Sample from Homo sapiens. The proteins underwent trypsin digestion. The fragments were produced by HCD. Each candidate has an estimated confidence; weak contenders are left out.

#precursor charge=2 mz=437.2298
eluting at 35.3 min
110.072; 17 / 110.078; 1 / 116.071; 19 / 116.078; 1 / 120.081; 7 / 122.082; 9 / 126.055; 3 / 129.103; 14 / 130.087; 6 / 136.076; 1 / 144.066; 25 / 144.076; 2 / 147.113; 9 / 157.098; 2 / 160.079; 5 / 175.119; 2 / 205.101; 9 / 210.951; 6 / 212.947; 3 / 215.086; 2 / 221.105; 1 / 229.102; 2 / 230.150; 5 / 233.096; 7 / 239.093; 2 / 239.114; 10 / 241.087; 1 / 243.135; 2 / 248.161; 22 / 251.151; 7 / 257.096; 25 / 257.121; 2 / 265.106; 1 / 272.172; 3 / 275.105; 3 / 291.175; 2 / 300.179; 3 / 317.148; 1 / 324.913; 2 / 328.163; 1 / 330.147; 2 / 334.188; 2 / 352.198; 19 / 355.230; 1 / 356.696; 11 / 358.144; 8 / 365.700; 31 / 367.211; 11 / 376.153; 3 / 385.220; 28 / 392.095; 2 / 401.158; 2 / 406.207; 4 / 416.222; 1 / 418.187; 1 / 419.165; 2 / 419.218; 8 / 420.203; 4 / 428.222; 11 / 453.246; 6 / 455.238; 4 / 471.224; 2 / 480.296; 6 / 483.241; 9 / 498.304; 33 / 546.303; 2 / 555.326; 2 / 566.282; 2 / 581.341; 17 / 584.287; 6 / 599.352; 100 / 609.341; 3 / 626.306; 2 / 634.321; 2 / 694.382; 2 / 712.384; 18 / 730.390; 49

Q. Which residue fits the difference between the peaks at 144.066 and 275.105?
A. The distance between the peaks is 131.039, which fits the residue mass of methionine (M), 131.040.

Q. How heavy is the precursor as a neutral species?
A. It comes to 872.445 Da, via (m/z − 1.00728) × 2.

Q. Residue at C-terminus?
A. Residue: lysine (K).

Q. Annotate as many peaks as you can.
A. 147.113 is y(1) +K, 248.161 is y(2) +T, 385.220 is y(3) +H, 498.304 is y(4) +L, 599.352 is y(5) +T, 300.179 is y(5)²⁺, 730.390 is y(6) +M, 365.700 is y(6)²⁺, 144.066 is b(1) +[Acetyl]-T, 275.105 is b(2) +M, 376.153 is b(3) +T, 129.103 is y(1)-H2O, 130.087 is y(1)-NH3, 230.150 is y(2)-H2O, 367.211 is y(3)-H2O, 480.296 is y(4)-H2O, 581.341 is y(5)-H2O, 291.175 is y(5)-H2O²⁺, 712.384 is y(6)-H2O, 356.696 is y(6)-H2O²⁺, 257.096 is b(2)-H2O, 358.144 is b(3)-H2O, 471.224 is b(4)-H2O, 116.071 is a(1), 428.222 is precursor-H2O²⁺, 205.101 is internal MT-CO, 215.086 is internal MT-H2O, 221.105 is internal HT-H2O, 233.096 is internal MT, 239.114 is internal HT, 251.151 is internal LH, 334.188 is internal TLH-H2O, 352.198 is internal TLH, 453.246 is internal TLHT, 483.241 is internal MTLH, 110.072 is H immonium

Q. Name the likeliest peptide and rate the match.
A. [Acetyl]-TMTLHTK (almost certain)

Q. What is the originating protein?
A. Estrogen receptor (ESR1, P03372), residues 2 to 8.

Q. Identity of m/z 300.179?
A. The peak at m/z 300.179 comes from y(5)²⁺, that is, the last 5 residues (TLHTK), charge 2+.